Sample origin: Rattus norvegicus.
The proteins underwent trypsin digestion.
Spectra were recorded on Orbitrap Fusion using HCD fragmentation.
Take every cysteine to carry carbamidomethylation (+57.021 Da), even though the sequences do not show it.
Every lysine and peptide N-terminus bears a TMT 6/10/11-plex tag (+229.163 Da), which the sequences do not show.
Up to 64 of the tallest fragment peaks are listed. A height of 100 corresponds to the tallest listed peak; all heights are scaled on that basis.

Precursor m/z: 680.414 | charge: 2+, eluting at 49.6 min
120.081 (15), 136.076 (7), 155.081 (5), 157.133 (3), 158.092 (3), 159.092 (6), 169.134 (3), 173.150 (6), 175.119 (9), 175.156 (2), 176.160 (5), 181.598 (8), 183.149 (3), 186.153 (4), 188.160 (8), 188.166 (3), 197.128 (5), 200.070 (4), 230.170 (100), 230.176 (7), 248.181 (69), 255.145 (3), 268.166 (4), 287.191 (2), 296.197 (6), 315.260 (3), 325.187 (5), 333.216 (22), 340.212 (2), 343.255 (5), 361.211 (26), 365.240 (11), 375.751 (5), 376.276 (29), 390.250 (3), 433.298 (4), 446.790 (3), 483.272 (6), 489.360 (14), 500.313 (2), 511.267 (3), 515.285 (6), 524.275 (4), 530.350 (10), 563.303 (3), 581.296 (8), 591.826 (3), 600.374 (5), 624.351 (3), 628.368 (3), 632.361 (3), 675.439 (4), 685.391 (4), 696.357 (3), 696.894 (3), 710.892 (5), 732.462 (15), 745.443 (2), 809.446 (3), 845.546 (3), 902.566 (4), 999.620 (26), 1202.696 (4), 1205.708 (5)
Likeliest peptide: MPGIGWLK
Probability: 99%
Explained intensity: 50%; Bond coverage: 7 of 7; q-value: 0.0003; Residues whose order the peaks leave open: none
Ion assignments:
  376.276 y1
  489.360 y2
  675.439 y3
  732.462 y4
  845.546 y5
  902.566 y6
  999.620 y7
  500.313 y7 2+
  361.211 b1
  515.285 b3
  628.368 b4
  685.391 b5
  333.216 a1
  600.374 a4
  268.166 internal PGI
  325.187 internal PGIG
  511.267 internal PGIGW
  624.351 internal PGIGWL
  159.092 immonium W
  230.170 cleaved tag